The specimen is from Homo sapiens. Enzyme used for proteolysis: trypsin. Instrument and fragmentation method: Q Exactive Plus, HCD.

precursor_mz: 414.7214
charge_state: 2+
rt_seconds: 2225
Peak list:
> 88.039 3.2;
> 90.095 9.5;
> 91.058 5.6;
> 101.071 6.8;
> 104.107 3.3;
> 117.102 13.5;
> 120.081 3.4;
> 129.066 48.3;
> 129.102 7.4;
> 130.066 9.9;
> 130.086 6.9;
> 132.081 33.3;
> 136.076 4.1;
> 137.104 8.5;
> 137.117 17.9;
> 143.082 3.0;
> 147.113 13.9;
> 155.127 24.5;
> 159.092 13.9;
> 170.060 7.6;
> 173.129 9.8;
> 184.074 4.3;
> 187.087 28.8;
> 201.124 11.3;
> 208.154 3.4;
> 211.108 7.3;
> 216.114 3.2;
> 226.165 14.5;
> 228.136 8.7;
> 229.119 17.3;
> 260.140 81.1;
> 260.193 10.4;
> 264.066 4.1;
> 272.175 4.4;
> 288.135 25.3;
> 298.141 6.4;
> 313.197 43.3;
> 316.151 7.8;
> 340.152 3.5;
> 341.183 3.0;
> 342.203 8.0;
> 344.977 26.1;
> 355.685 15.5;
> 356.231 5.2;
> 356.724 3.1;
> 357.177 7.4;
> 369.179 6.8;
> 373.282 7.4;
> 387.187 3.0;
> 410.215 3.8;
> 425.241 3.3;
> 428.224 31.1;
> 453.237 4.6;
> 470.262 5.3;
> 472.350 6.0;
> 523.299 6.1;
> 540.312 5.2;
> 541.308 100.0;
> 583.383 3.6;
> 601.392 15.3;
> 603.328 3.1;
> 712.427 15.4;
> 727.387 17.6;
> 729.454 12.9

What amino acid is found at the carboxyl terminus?
Lysine, K.

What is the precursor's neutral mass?
827.428 Da, found by subtracting 1.00728 from the m/z and multiplying the difference by 2.

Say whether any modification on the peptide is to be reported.
Yes. The peptide carries the following: a heavy SILAC label on K7.

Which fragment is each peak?
88.039  immonium D
137.117  y1-H2O
155.127  y1
159.092  immonium W
201.124  LD-CO internal
208.154  y2-H2O
226.165  y2
229.119  LD internal
260.140  a2
288.135  b2
298.141  LDS-H2O internal
313.197  y3
316.151  LDS internal
355.685  y6-NH3++
387.187  LDSA internal
410.215  y4-H2O
428.224  y4
523.299  y5-H2O
541.308  y5
727.387  y6

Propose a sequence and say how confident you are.
TWLDSAK(+8.01) (near certain, 99%)

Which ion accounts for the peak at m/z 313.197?
m/z 313.197 is assigned as y3, that is, the last 3 residues (SAK), charge 1+.